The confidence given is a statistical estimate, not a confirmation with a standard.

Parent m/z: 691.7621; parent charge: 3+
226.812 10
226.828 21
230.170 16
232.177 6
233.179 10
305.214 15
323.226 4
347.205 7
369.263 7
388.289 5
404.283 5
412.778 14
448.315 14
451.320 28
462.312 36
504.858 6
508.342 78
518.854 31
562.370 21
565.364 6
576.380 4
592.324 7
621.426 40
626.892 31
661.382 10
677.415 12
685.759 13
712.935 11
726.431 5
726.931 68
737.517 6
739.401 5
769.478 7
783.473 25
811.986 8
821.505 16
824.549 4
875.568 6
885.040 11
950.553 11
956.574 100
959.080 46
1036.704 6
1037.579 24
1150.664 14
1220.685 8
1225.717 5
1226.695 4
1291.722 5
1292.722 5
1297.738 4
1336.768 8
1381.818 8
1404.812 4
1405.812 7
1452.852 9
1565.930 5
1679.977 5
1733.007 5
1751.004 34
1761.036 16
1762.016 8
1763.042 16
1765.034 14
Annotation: 451.320: y1; 508.342: y2; 621.426: y3; 821.505: y5; 950.553: y6; 1037.579: y7; 1150.664: y8; 1336.768: y10; 737.517: b1; 369.263: b1^2+; 824.549: b2; 412.778: b2^2+; 462.312: b3^2+; 1036.704: b4; 518.854: b4^2+; 562.370: b5^2+; 626.892: b6^2+; 1381.818: b7; 1452.852: b8; 726.931: b8^2+; 1565.930: b9; 783.473: b9^2+; 811.986: b10^2+; 685.759: p-H2O^3+; 305.214: cleaved tag
Assignment: [TMTpro]-K[TMTpro]SVLSEEALGK[TMTpro]
Estimated confidence: 99%
PTMs: a TMTpro tag on the N-terminus, a TMTpro tag on K1 and a TMTpro tag on K11
Calculated monoisotopic mass: 2072.2663 Da
Matched intensity: 52%
Bond coverage: 10 of 10
Protein's organism: Bdellovibrio bacteriovorus
Measured neutral mass: 2072.264 Da

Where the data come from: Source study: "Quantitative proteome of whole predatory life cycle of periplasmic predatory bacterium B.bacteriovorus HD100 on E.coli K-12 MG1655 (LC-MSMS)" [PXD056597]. The sample under study is from Bdellovibrio bacteriovorus HD100. Sample conditions: strain: HD100 and K-12 MG1655; material: cell pellet; genotype: wild type; medium: Ca/HEPES buffer. The digesting enzyme was trypsin. The measurements were made on Orbitrap Fusion Lumos.